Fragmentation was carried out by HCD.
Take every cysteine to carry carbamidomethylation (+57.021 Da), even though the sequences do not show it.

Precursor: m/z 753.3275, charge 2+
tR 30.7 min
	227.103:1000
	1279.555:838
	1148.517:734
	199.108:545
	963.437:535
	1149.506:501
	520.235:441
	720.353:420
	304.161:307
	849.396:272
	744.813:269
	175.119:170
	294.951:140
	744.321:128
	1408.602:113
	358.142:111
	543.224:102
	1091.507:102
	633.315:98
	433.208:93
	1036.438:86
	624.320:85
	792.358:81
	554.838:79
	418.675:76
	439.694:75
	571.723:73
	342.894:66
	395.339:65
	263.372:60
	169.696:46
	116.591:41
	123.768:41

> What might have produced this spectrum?
PEMGQNESLSEER (prob. 99%)

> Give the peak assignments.
y1 = 175.12, a2 = 199.11, b2 = 227.10, y2 = 304.16, b3 = 358.14, y3 = 433.21, y4 = 520.24, b5 = 543.22, y5 = 633.32, y6 = 720.35, precursor-H2O 2+ = 744.32, precursor-NH3 2+ = 744.81, y7 = 849.40, y8 = 963.44, y9 = 1091.51, y10 = 1148.52, y11 = 1279.56, y12 = 1408.60